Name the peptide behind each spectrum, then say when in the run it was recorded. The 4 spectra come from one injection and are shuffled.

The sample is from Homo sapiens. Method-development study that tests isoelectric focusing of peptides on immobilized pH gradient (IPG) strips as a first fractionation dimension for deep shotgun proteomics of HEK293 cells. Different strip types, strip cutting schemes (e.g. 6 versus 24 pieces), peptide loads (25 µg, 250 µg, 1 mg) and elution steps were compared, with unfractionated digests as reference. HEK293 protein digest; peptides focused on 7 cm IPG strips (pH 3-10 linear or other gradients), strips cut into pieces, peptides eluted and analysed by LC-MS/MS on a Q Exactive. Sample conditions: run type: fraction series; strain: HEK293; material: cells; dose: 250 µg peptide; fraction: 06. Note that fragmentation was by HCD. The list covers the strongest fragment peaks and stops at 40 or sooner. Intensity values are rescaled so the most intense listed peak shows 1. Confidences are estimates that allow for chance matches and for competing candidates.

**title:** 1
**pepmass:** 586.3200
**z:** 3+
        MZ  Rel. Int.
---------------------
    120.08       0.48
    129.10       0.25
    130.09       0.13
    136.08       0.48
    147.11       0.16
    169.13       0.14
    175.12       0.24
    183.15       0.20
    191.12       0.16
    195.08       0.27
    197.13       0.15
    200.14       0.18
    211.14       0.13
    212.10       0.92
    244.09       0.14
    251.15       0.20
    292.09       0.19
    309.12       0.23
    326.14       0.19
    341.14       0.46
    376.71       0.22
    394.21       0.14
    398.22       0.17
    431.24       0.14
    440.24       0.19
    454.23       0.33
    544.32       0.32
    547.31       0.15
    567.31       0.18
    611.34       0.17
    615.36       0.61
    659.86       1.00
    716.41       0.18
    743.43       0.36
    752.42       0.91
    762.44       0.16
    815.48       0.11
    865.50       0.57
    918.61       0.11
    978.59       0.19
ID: NPNIPNEIIHALQAGR (99%)
What each peak is: 659.86 (y12++), 212.10 (b2+), 752.42 (y7+), 615.36 (y6+), 865.50 (y8+), 341.14 (int(PNE)), 454.23 (int(IPNE)), 544.32 (y5+), 195.08 (b2-NH3+), 175.12 (y1+), 309.12 (b3-NH3+), 376.71 (y7++), 183.15 (int(IP-CO)), 251.15 (int(IH)), 978.59 (y9+), 326.14 (b3+), 716.41 (y13++), 567.31 (int(PNEII)), 611.34 (y11++), 244.09 (int(NE)), 431.24 (y4+), 211.14 (int(IP))
Elution time: 157.0 minutes

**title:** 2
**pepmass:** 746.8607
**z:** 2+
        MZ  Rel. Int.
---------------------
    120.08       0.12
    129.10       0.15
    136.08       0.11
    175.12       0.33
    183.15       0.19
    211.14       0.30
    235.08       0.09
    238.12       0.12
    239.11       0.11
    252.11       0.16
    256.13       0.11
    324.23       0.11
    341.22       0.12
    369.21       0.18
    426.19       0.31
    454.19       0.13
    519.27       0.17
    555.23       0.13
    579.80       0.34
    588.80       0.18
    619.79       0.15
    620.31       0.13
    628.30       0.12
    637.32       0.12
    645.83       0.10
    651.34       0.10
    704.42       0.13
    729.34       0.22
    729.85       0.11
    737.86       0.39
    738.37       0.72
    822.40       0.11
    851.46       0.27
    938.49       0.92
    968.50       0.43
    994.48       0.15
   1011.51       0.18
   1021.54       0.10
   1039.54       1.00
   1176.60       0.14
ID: MANHTSISSLFER (99%)
What each peak is: 1039.54 (y9+), 938.49 (y8+), 737.86 (precursor-H2O++), 579.80 (y10-H2O++), 175.12 (y1+), 426.19 (a4+), 851.46 (y7+), 588.80 (y10++), 252.11 (int(NH)), 1176.60 (y10+), 555.23 (b5+), 454.19 (b4+), 120.08 (imm F), 637.32 (y11-NH3++), 239.11 (int(HT)), 651.34 (y5+), 1021.54 (y9-H2O+), 645.83 (y11++)
Elution time: 98.9 minutes

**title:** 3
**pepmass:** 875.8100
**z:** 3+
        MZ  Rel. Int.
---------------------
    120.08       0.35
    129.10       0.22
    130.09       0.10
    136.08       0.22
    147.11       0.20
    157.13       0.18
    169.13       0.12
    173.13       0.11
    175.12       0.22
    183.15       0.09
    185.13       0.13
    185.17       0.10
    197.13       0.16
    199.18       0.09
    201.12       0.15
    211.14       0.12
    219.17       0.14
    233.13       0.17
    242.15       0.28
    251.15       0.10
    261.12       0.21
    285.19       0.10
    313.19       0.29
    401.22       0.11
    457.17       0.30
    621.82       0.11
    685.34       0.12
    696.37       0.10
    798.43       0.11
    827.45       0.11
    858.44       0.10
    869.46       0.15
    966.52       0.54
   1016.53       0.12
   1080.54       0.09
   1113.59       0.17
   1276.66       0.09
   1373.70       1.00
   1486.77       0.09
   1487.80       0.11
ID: ALGAIATAAQASLLPYFPAIMEHLR (99%)
What each peak is: 1373.70 (y11+), 966.52 (y8+), 120.08 (imm F), 313.19 (b4+), 242.15 (b3+), 175.12 (y1+), 136.08 (imm Y), 261.12 (int(PY)), 157.13 (a2+), 233.13 (int(PY-CO)), 1113.59 (y9+), 201.12 (int(SL)), 869.46 (y7+), 185.13 (b2+), 211.14 (int(LP)), 685.34 (y5+), 173.13 (int(SL-CO)), 798.43 (y6+), 285.19 (a4+), 251.15 (int(HL)), 183.15 (int(LP-CO)), 1276.66 (y10+)
Elution time: 205.4 minutes

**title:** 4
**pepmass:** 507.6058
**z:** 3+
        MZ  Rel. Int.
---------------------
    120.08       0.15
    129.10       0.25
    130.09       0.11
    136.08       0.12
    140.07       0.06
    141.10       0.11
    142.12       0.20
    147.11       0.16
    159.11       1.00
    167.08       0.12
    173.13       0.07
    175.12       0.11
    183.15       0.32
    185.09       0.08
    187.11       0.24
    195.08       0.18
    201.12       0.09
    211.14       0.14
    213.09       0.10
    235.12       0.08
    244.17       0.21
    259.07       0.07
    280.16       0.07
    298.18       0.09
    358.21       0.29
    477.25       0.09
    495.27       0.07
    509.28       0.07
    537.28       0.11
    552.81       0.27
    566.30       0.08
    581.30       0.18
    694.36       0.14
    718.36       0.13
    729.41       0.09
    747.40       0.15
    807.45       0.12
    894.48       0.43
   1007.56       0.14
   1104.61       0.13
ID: SVETPLSIQAHPNK (99%)
What each peak is: 159.11 (a2+), 894.48 (y8+), 183.15 (int(PL-CO)), 358.21 (y3+), 552.81 (y10++), 129.10 (y1-H2O+), 187.11 (b2+), 147.11 (y1+), 211.14 (int(PL)), 694.36 (y6+), 1007.56 (y9+), 1104.61 (y10+), 807.45 (y7+), 130.09 (y1-NH3+), 298.18 (int(PLS)), 201.12 (int(LS)), 477.25 (y4-H2O+), 235.12 (int(HP)), 566.30 (y5+), 280.16 (int(PLS-H2O)), 495.27 (y4+), 173.13 (int(LS-CO))
Elution time: 66.4 minutes